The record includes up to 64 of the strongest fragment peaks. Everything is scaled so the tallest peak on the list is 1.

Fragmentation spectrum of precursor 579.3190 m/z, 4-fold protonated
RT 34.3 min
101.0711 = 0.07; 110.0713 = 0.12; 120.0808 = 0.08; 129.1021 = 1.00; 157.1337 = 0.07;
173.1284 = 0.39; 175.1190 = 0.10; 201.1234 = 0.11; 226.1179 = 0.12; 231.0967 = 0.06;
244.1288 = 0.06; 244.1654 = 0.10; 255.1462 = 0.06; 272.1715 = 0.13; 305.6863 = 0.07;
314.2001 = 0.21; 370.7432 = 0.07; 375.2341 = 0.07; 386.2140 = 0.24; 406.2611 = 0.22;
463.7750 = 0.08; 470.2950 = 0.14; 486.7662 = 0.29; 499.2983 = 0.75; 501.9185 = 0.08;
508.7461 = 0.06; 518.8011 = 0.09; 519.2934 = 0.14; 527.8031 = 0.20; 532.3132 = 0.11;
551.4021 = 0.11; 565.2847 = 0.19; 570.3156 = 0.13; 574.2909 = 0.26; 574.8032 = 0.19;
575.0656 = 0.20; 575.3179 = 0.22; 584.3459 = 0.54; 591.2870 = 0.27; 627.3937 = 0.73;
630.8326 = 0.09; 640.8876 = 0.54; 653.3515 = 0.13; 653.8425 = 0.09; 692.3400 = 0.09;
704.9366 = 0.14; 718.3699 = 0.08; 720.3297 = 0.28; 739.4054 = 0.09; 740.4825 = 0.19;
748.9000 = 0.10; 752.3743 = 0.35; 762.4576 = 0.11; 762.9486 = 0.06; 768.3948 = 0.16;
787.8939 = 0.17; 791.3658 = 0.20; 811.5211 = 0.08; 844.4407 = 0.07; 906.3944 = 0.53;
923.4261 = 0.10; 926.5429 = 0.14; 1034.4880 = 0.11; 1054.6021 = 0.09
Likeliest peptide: VGRYDEADKLLQDAIKLNPR, 99%
PTMs: none | Mass error: +1.2 ppm | Matched intensity: 77% | Protein: Type II and III secretion system protein (Amuc_1098, B2UR39) | Order taken from the database: V1-D5
Fragment ions: 101.0711: imm(Q); 129.1021: a2+; 175.1190: y1+; 244.1288: internal-DK; 255.1462: y2-NH3+; 272.1715: y2+; 305.6863: y5-NH3++; 314.2001: y5++; 370.7432: y6++; 386.2140: y3+; 406.2611: y7++; 463.7750: y8++; 470.2950: y12+++; 499.2983: y4+; 501.9185: b13+++; 508.7461: b9-H2O++; 518.8011: y9-H2O++; 519.2934: y9-NH3++; 527.8031: y9++; 532.3132: y14+++; 565.2847: b10-H2O++; 574.2909: b10++; 575.0656: precursor-NH3++++; 575.3179: precursor-NH3++++ isotope; 584.3459: y10++; 591.2870: b5+; 627.3937: y5+; 630.8326: b11++; 640.8876: y11++; 692.3400: a6+; 704.9366: y12++; 720.3297: b6+; 740.4825: y6+; 752.3743: b13++; 787.8939: b14++; 791.3658: b7+; 811.5211: y7+; 844.4407: b15++; 906.3944: b8+; 926.5429: y8+; 1034.4880: b9+; 1054.6021: y9+

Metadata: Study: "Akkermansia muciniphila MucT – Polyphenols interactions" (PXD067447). The specimen is from Akkermansia muciniphila ATCC BAA-835. Sample details: strain: MucT (ATCC BAA-835); material: cells; medium: basal medium; treatment: vehicle control; time: 21 h. The proteins were cleaved with trypsin. The measurements used Orbitrap Exploris 480 as the mass spectrometer and HCD for fragmentation.